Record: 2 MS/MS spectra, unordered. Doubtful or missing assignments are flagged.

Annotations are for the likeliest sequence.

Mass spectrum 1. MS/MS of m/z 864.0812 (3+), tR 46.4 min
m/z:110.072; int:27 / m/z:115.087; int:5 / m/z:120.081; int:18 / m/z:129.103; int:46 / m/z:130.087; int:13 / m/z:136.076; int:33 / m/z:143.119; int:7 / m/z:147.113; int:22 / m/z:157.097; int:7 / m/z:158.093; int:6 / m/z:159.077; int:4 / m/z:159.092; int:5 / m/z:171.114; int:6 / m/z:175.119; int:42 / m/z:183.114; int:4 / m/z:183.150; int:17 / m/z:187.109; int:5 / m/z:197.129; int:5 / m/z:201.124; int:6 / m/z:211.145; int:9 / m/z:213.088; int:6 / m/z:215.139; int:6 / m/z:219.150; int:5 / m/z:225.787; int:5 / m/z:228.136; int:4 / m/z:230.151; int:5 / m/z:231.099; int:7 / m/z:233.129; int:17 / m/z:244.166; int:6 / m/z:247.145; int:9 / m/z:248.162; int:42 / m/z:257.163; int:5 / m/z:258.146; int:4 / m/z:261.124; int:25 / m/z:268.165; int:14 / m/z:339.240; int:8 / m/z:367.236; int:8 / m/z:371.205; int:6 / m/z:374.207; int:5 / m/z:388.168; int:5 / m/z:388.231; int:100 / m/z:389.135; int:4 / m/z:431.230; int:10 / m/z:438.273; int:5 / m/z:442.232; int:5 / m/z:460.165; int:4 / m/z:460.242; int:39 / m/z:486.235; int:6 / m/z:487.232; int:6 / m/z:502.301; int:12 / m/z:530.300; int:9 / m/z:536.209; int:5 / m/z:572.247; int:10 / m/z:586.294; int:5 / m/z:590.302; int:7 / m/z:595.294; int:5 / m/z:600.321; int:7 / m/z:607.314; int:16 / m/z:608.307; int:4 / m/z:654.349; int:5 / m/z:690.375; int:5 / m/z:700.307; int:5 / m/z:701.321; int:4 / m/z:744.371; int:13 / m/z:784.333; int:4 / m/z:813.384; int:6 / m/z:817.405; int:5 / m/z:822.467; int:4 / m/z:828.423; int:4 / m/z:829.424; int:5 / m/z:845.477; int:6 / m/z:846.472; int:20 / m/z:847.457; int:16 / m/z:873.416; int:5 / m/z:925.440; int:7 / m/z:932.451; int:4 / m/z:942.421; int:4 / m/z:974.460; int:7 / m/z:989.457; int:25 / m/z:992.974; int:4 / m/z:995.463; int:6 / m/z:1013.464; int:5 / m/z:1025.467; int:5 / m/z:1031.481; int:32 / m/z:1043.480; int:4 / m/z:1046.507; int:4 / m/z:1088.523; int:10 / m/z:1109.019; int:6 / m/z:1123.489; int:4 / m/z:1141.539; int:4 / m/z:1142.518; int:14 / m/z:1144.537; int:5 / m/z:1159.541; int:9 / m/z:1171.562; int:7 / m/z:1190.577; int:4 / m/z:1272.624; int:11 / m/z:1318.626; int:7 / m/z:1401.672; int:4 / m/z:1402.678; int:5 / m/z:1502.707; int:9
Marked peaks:
ion	m/z
y1	147.113
y2	248.162
y4	460.242
y5	607.314
y6	744.371
y7	873.416
y8	974.460
y9	1031.481
y10	1159.541
y11	1272.624
y12	1401.672
y13	1502.707
y18 2+	995.463
y21 2+	1109.019
b2	261.124
b3	374.207
b4	431.230
b5	530.300
b8	817.405
b10	989.457
b11	1088.523
b13	1318.626
y1-H2O	129.103
y1-NH3	130.087
y2-H2O	230.151
y4-H2O	442.232
y9-H2O	1013.464
y10-H2O	1141.539
y10-NH3	1142.518
b12-H2O	1171.562
a2	233.129
a5	502.301
internal IG-CO	143.119
internal GV	157.097
internal AS	159.077
internal IG	171.114
internal VT-H2O	183.114
internal PI-CO	183.150
internal VT	201.124
internal PI	211.145
internal PD	213.088
internal GVA	228.136
internal TE	231.099
internal VAS	258.146
internal PIG	268.165
internal PIGV	367.236
internal PIGVA	438.273
immonium H	110.072
immonium F	120.081
immonium Y	136.076
y12 isotope	1402.678
Candidate peptides: {"YPIGVASEGDVTELQGTEHFPDTK": "75%"}

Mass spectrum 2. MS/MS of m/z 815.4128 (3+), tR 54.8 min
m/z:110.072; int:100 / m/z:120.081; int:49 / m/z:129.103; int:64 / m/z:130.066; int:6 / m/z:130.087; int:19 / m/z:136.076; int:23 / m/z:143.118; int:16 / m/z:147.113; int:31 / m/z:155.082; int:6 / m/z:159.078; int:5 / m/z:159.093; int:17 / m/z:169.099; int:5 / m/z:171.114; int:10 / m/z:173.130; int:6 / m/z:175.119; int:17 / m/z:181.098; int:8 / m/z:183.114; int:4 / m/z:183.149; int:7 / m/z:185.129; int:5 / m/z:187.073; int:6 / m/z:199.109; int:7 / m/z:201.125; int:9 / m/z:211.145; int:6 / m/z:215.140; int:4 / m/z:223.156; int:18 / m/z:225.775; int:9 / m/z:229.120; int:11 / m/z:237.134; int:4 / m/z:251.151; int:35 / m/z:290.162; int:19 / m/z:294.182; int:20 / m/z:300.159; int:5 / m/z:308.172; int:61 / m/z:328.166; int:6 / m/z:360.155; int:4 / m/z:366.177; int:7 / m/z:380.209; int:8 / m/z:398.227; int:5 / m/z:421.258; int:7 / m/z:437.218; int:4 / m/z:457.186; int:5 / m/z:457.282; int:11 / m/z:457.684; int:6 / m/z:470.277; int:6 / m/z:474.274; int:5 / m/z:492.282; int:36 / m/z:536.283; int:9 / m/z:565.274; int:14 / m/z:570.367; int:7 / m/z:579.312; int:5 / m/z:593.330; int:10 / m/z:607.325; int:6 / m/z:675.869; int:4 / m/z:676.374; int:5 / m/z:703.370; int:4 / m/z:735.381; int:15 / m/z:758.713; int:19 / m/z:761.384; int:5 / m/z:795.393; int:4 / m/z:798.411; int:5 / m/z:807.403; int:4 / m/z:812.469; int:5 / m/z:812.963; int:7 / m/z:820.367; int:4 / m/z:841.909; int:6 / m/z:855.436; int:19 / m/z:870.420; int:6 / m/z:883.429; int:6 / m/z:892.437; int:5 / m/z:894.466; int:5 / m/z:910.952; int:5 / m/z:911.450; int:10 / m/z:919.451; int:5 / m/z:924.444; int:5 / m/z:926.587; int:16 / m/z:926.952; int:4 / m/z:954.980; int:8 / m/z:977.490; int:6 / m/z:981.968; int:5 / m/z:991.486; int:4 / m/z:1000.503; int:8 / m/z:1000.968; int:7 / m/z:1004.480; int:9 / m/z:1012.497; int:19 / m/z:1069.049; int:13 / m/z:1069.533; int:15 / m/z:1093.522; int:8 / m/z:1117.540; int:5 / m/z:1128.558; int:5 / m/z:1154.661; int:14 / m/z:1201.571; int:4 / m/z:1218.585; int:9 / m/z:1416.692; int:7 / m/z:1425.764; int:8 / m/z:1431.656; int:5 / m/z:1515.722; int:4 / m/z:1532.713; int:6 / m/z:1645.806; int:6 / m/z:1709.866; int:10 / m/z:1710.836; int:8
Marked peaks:
ion	m/z
y1	147.113
y2	294.182
y4	492.282
y5	593.330
y11 2+	675.869
y14	1709.866
y14 2+	855.436
y15 2+	919.451
y16 2+	954.980
y17 2+	1012.497
y18 2+	1069.049
y19 3+	758.713
b2	171.114
b3	308.172
b4	421.258
b5	536.283
b6	607.325
b7	735.381
y1-H2O	129.103
y1-NH3	130.087
y4-H2O	474.274
y15-NH3 2+	910.952
y19-H2O 2+	1128.558
b3-H2O	290.162
a2	143.118
internal DA-CO	159.078
internal TP-H2O	181.098
internal DA	187.073
internal TP	199.109
internal LD-CO	201.125
internal LT	215.140
internal HL-CO	223.156
internal LD	229.120
internal VH	237.134
internal HL	251.151
internal PFD	360.155
internal HLD	366.177
internal HLDA	437.218
immonium H	110.072
immonium F	120.081
y11 2+ isotope	676.374
y15-NH3 2+ isotope	911.450
Candidate peptides: {"AVHLDAQPFDMERDLLTPTFK": "75%"}

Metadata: Proteolysis was carried out with trypsin. Fragment ions were generated by HCD.